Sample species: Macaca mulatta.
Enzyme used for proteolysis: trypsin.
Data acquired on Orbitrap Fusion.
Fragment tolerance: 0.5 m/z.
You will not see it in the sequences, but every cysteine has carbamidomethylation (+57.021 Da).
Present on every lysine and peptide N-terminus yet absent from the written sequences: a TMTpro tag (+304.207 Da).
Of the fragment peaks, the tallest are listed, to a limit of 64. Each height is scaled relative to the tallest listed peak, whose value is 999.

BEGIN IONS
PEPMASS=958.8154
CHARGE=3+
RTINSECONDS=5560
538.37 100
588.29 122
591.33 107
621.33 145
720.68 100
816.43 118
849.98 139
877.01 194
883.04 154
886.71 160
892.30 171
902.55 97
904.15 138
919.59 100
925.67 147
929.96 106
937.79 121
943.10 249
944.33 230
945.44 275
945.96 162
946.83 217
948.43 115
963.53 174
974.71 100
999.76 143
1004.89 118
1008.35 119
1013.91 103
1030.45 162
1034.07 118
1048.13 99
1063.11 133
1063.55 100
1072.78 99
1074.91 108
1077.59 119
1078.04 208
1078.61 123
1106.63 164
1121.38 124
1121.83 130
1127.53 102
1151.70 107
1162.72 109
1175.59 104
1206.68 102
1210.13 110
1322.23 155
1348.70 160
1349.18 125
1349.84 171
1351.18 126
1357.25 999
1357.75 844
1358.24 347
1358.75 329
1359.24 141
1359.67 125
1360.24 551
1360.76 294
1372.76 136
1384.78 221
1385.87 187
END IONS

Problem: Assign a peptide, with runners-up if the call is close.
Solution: GTQEQDFYVTPETVVRVPMMSR
P(correct): 99%

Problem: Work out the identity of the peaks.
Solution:
945.44 → b6-H2O+
1078.04 → y18++ or b16++
963.53 → b6+
883.04 → y15++
621.33 → y5+
1372.76 → b9+
591.33 → b3+
1175.59 → y10+
1127.53 → b17++
1206.68 → y20++

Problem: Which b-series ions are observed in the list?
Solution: b3, b6, b9 and b17.

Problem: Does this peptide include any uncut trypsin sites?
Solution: Total missed: 1 (after R16).

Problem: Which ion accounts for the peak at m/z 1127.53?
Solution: The ion b17++ accounts for m/z 1127.53: the first 17 residues (GTQEQDFYVTPETVVRV), charge 2+.